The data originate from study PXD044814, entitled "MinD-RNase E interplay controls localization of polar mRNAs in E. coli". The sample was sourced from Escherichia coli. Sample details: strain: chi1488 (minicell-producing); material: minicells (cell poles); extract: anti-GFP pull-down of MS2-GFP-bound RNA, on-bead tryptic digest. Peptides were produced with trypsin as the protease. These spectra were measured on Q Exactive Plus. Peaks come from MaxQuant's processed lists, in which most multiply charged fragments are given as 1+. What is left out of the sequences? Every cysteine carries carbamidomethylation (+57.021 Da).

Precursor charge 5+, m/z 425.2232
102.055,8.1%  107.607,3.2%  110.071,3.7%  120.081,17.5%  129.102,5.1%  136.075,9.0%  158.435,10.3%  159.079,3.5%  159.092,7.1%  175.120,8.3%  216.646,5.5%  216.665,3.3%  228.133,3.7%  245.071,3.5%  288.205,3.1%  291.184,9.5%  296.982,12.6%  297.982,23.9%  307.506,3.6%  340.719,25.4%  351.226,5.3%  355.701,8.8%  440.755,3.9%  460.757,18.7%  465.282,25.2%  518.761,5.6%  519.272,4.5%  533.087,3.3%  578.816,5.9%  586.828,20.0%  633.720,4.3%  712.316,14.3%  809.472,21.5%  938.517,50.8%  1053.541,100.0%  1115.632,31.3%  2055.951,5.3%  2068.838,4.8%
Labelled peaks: 1053.54 (y8+) | 938.52 (y7+) | 340.72 (y5++) | 809.47 (y6+) | 460.76 (y7-H2O++) | 712.32 (b6-NH3+) | 291.18 (y4++) | 175.12 (y1+) | 102.06 (imm. E) | 518.76 (y8-NH3++) | 110.07 (imm. H) | 228.13 (int IN) | 288.21 (y2+)
Best match: QDEKLDINIDEEVHRLR
Confidence: 0.90
Lower-ranked matches: none
PTMs: none | Chemical formula: C89H148N28O32 | Precursor mass error: -0.9 ppm | Matched intensity: 54% | Bond coverage: 7 of 16 | Taxon: Escherichia coli | Measured neutral mass: 2121.080 Da | Residues the ladder does not order: Q1-I9, H14-R15